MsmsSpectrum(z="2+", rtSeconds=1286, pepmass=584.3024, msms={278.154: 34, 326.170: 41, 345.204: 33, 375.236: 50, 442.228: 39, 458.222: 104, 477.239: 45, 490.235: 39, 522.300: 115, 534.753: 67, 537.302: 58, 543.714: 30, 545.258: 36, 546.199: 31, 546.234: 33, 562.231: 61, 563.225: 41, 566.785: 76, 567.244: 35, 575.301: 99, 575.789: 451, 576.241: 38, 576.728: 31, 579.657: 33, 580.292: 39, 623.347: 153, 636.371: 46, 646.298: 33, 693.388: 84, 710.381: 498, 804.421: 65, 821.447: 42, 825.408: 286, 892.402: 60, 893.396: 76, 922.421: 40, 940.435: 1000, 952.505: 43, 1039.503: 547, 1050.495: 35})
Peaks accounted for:
375.236,y3
522.300,y4
623.347,y5
825.408,y7
940.435,y8
1039.503,y9
545.258,b5
646.298,b6
922.421,y8-18
326.170,b3-17
575.301,parent-18^2
575.789,parent-17^2
Peptide matches:
1. KVDSDTFSLR, 80%
2. KVDDSTFSLR, 15%
The order of two neighbouring residues is in doubt.
Observed mass: 1166.590 Da

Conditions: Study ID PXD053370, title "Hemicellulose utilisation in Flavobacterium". The sample originates from Flavobacterium sp. F52. Digestion: trypsin. What were the spectra measured on? Orbitrap Fusion.